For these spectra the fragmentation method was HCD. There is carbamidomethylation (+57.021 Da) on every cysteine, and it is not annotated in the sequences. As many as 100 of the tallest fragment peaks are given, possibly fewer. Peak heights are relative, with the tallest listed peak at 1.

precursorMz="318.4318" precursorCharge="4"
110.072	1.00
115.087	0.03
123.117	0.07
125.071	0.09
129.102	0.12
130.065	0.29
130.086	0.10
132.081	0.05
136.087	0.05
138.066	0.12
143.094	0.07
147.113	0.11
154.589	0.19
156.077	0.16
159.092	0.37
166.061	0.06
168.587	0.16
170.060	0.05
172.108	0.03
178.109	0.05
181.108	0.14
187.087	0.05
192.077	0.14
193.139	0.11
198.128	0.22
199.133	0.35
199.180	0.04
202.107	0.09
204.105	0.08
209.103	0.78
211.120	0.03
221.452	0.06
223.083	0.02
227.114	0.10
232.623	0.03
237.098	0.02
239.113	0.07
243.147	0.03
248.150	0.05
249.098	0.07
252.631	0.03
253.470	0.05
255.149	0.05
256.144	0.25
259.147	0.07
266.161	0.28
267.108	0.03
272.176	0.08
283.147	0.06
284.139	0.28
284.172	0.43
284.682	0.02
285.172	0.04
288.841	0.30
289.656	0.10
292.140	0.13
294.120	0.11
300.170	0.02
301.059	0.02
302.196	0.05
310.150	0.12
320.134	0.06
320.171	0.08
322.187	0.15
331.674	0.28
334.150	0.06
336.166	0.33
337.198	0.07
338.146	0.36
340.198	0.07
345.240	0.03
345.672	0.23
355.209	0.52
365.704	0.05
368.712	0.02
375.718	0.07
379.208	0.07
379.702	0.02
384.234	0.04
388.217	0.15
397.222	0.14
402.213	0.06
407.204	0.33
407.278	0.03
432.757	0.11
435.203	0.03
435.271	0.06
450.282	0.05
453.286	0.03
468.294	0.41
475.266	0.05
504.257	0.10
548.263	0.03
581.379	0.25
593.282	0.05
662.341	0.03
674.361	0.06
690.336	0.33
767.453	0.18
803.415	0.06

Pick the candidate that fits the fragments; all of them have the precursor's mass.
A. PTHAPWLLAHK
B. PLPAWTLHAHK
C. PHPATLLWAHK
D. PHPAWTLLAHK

A

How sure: 0.99
Interpreted peaks: imm. H (110.072) | int. HA (209.103) | y3 (355.209) | y2 (284.172) | y4 (468.294) | imm. W (159.092) | b6 (690.336) | b3 (336.166) | b4 (407.204) | y7+++ (288.841) | y2-H2O (266.161) | int. PW (284.139) | int. PW-CO (256.144) | y5 (581.379) | b6++ (345.672) | y6 (767.453) | b3++ (168.587) | int. LAH (322.187) | int. PWL (397.222) | int. HA-CO (181.108) | int. THA-H2O (292.140) | int. THA (310.150) | y1-H2O (129.102) | y7++ (432.757) | y1 (147.113) | y1-NH3 (130.086) | b5 (504.257) | b4++ (204.105) | int. WL-CO (272.176) | y3-H2O (337.198) | y6-NH3++ (375.718) | int. TH (239.113) | a4 (379.208) | b7++ (402.213) | b7 (803.415) | int. LLAH (435.271) | y4-H2O (450.282) | y3++ (178.109) | y6++ (384.234) | a6 (662.341) | b5++ (252.631) | int. TH-CO (211.120) | int. WL (300.170)